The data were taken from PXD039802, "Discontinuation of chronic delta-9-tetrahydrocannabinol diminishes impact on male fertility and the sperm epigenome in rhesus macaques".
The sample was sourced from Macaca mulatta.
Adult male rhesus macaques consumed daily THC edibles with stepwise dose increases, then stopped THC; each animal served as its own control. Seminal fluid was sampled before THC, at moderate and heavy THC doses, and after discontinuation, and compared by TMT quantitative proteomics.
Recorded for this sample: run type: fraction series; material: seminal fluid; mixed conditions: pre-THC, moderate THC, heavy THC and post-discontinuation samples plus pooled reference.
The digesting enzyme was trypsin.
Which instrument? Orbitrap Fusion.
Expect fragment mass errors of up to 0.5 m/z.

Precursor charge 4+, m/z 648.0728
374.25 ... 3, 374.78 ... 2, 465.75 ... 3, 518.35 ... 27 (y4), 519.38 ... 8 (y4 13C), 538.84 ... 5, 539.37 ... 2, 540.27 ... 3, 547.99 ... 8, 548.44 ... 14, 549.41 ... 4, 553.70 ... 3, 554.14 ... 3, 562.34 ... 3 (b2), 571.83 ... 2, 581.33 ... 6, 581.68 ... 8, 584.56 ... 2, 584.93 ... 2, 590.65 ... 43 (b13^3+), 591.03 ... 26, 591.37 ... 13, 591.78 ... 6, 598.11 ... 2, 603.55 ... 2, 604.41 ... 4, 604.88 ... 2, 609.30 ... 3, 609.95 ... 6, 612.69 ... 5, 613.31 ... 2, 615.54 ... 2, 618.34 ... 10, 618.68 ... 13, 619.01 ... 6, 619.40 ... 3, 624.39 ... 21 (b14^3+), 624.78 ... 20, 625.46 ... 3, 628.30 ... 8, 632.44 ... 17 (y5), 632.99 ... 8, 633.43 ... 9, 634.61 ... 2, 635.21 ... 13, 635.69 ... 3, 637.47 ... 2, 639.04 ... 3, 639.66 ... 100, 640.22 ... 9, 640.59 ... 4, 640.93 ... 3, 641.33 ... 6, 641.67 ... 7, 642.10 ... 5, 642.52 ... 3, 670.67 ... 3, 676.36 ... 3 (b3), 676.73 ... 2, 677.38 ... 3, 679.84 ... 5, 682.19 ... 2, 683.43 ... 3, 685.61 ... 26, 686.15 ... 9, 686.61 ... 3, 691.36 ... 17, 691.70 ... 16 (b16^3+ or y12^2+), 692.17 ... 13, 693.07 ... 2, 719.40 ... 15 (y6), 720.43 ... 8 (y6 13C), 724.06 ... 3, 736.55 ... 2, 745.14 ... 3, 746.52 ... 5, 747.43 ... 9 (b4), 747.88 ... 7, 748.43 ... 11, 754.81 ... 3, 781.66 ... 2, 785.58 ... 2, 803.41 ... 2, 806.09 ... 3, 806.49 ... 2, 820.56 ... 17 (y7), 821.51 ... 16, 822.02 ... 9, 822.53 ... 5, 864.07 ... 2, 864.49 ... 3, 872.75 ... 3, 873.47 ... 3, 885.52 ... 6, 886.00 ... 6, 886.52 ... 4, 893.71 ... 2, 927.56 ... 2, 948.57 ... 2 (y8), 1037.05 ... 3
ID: (tmtpro)-QENAVSHHTGEFQTSNPVFR
Match probability: 99%
Next best: n/a
Chemical formula: C106[13C]7H170N32[15N]2O36
Precursor mass error: -2.8 ppm
Intensity explained: 24%
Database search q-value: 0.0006
Neutral mass: 2588.262 Da